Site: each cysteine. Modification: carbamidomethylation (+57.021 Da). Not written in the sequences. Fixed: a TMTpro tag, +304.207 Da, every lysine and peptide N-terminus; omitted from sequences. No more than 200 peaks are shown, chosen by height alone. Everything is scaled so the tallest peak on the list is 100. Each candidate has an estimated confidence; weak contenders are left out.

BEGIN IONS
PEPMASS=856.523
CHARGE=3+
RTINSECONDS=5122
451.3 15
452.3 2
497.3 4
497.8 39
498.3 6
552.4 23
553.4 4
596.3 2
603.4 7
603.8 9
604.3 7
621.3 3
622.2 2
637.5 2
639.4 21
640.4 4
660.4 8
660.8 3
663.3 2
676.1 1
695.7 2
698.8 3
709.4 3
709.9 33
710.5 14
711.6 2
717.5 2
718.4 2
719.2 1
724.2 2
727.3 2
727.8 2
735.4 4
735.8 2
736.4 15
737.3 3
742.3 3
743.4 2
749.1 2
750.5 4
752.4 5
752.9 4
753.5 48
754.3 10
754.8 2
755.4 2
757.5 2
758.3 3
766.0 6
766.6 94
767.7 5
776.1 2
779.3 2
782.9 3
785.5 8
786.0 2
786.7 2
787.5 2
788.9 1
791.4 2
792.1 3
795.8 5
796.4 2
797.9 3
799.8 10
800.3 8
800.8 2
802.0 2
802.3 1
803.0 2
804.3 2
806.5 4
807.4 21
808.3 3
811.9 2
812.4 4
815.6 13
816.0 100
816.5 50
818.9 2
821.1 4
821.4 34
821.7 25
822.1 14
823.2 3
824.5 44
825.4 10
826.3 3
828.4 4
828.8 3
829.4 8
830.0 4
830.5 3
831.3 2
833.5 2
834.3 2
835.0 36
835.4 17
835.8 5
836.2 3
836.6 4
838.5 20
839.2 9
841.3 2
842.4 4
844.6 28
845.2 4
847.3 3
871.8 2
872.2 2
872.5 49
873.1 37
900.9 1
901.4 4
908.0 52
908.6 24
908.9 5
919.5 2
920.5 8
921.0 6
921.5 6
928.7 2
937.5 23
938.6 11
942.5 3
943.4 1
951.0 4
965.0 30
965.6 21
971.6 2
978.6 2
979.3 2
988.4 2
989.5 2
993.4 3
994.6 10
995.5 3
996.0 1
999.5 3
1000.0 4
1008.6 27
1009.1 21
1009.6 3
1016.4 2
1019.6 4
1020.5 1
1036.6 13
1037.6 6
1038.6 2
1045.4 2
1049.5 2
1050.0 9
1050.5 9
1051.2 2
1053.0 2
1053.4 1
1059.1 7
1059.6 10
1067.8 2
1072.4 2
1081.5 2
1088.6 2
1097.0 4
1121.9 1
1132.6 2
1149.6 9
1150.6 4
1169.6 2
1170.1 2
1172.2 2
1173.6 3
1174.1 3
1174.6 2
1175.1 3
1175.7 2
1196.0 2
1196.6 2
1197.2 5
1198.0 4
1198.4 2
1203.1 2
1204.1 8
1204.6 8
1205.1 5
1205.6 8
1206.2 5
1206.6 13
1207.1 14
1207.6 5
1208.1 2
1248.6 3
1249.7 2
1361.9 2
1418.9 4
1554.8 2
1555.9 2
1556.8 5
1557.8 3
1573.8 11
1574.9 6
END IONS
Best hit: KAADPDLVIVLANSTK
Estimated confidence: confident
Modified residues: only the fixed ones
Elemental formula: C97[13C]21H202N22[15N]6O33
Theoretical neutral mass: 2566.5516 Da
Share of listed intensity explained: 48%
Bonds covered: 11 of 15
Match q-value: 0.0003
Observed mass: 2566.547 Da
What each peak is:
y1	451.3
y1 13C	452.3
b4++	497.8
y2	552.4
y2 13C	553.4
b6++	603.8
y3-H2O	621.3
y3	639.4
y3 13C	640.4
b7++	660.4
b8++	709.9
y4-H2O	735.4
y4-NH3	736.4
y4-NH3 13C	737.3
y4	753.5
y4 13C	754.3
b9++	766.6
y5-H2O	806.5
b10++	816.0
y5	824.5
y5 13C	825.4
b11++	872.5
b12++	908.0
y6	937.5
y6 13C	938.6
b13++	965.0
b4	994.6
b4 13C	995.5
b14++	1008.6
y7	1036.6
y7 13C	1037.6
b15-H2O++	1050.0
b15++	1059.6
y8	1149.6
y8 13C	1150.6
b6	1206.6
y10	1361.9
b8	1418.9
y12	1573.8
y12 13C	1574.9

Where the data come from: The origin of the sample is Streptomyces formicae. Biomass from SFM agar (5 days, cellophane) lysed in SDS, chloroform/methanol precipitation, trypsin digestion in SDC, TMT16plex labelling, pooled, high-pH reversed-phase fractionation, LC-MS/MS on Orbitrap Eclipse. The sample: material: whole-cell biomass; medium: SFM agar; time: 5 days growth. Proteolytic enzyme: trypsin. Precursors were fragmented using CID; instrument: Orbitrap Eclipse. Fragment masses are of low resolution, good to about 0.5 m/z.